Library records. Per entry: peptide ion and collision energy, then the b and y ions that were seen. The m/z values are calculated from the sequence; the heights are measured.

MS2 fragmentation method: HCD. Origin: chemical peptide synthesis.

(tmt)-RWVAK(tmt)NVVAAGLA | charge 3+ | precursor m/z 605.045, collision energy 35
203.139 / 0.15 [y2]
260.160 / 0.02 [y3]
331.198 / 0.01 [y4]
550.361 / 0.02 [b5^2]
607.382 / 0.09 [b6^2]
656.916 / 0.26 [b7^2]
706.451 / 0.38 [b8^2]
741.969 / 0.45 [b9^2]
742.456 / 0.37 [b4]
777.488 / 0.31 [b10^2]
805.998 / 1.00 [b11^2]
862.540 / 0.02 [b12^2]

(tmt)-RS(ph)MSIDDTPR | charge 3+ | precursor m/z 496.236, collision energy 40
175.119 / 0.70 [y1]
193.639 / 0.52 [b1^2]
272.172 / 0.34 [y2]
277.138 / 0.53 [b2^2]
342.659 / 0.02 [b3^2]
373.219 / 1.00 [y3]
386.175 / 0.08 [b4^2]
386.271 / 0.06 [b1]
488.246 / 0.57 [y4]
500.230 / 0.18 [b6^2]
557.744 / 0.17 [b7^2]
603.273 / 0.63 [y5]
716.357 / 0.16 [y6]
803.389 / 0.15 [y7]
934.430 / 0.11 [y8]

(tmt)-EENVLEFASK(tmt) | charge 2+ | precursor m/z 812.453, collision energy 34
359.213 / 0.57 [b1]
376.276 / 0.44 [y1]
463.308 / 0.74 [y2]
488.255 / 0.54 [b2]
534.345 / 0.63 [y3]
602.298 / 0.77 [b3]
681.413 / 0.93 [y4]
701.367 / 1.00 [b4]
810.456 / 0.74 [y5]
814.451 / 0.77 [b5]
923.540 / 0.81 [y6]
943.493 / 0.88 [b6]
1022.608 / 0.19 [y7]
1090.562 / 0.40 [b7]
1136.651 / 0.29 [y8]
1161.599 / 0.39 [b8]
1248.631 / 0.12 [b9]
1265.694 / 0.23 [y9]

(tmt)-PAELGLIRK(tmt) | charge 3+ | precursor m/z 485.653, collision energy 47
327.223 / 0.02 [b1]
376.276 / 0.69 [y1]
398.260 / 0.42 [b2]
408.287 / 0.02 [y5^2]
464.829 / 0.13 [y6^2]
527.303 / 1.00 [b3]
529.350 / 0.04 [y7^2]
532.377 / 0.04 [y2]
564.869 / 0.07 [y8^2]
640.387 / 0.27 [b4]
697.408 / 0.64 [b5]
810.492 / 0.13 [b6]
815.566 / 0.07 [y5]
928.651 / 0.04 [y6]
1057.693 / 0.04 [y7]
1128.730 / 0.07 [y8]

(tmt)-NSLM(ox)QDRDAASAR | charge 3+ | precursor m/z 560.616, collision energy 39
175.119 / 0.85 [y1]
246.156 / 0.08 [y2]
333.188 / 0.15 [y3]
344.213 / 0.18 [b1]
373.699 / 1.00 [y7^2]
404.225 / 0.20 [y4]
431.245 / 0.47 [b2]
475.262 / 0.65 [y5]
495.242 / 0.12 [y9^2]
544.329 / 0.49 [b3]
545.779 / 0.04 [b7^2]
590.289 / 0.31 [y6]
603.293 / 0.08 [b8^2]
625.301 / 0.01 [y11^2]
638.811 / 0.04 [b9^2]
668.817 / 0.02 [y12^2]
674.330 / 0.07 [b10^2]
691.365 / 0.06 [b4]
717.846 / 0.09 [b11^2]
746.390 / 0.03 [y7]
753.364 / 0.05 [b12^2]
819.423 / 0.02 [b5]
934.450 / 0.02 [b6]

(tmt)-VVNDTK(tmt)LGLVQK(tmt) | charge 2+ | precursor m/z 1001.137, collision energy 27
376.276 / 0.33 [y1]
504.334 / 0.33 [y2]
657.377 / 0.67 [b4]
672.953 / 1.00 [y8^2]
773.508 / 0.33 [y5]
1344.898 / 0.33 [y8]

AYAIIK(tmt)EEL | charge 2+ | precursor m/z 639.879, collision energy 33
132.102 / 0.08 [y1]
235.108 / 0.70 [b2]
306.145 / 1.00 [b3]
419.229 / 0.20 [b4]
487.310 / 0.09 [y6^2]
747.445 / 0.64 [y4]
860.529 / 0.64 [y5]
889.571 / 0.04 [b6]
973.613 / 0.24 [y6]
1044.650 / 0.24 [y7]

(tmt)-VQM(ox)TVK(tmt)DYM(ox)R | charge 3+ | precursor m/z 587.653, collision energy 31
175.119 / 0.30 [y1]
329.239 / 0.20 [b1]
457.297 / 0.05 [b2]
485.218 / 0.55 [y3]
528.789 / 0.20 [y6^2]
579.313 / 0.05 [y7^2]
581.357 / 0.10 [b6^2]
638.870 / 1.00 [b7^2]
716.860 / 0.05 [y9^2]
720.402 / 0.15 [b8^2]
793.920 / 0.10 [b9^2]

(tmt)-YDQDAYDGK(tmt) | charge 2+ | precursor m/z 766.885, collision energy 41
376.276 / 0.13 [y1]
393.234 / 0.50 [b1]
433.297 / 0.82 [y2]
508.260 / 0.70 [b2]
548.324 / 0.95 [y3]
636.319 / 1.00 [b3]
711.387 / 0.12 [y4]
751.346 / 0.82 [b4]
782.425 / 0.35 [y5]
822.383 / 0.19 [b5]
897.452 / 0.36 [y6]
985.446 / 0.50 [b6]
1025.510 / 0.10 [y7]
1100.473 / 0.30 [b7]
1140.537 / 0.14 [y8]

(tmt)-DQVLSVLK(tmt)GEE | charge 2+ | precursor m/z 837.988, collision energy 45
345.197 / 1.00 [b1]
473.256 / 0.85 [b2]
572.324 / 0.43 [b3]
671.429 / 0.02 [b8^2]
685.408 / 0.26 [b4]
691.382 / 0.12 [y4]
772.440 / 0.29 [b5]
804.466 / 0.07 [y5]
871.509 / 0.07 [b6]
903.535 / 0.03 [y6]
984.593 / 0.04 [b7]
990.567 / 0.05 [y7]
1103.651 / 0.03 [y8]

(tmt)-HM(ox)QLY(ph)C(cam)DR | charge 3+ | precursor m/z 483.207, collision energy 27
175.119 / 0.38 [y1]
184.118 / 0.12 [b1^2]
257.636 / 0.28 [b2^2]
321.665 / 0.88 [b3^2]
347.107 / 0.02 [y4^2]
367.229 / 0.96 [b1]
378.207 / 0.22 [b4^2]
403.649 / 0.17 [y5^2]
450.177 / 0.36 [y3]
499.722 / 0.08 [b5^2]
514.265 / 0.28 [b2]
541.196 / 0.15 [y7^2]
637.251 / 0.09 [b7^2]
642.323 / 0.12 [b3]
693.206 / 1.00 [y4]
755.407 / 0.03 [b4]
806.290 / 0.49 [y5]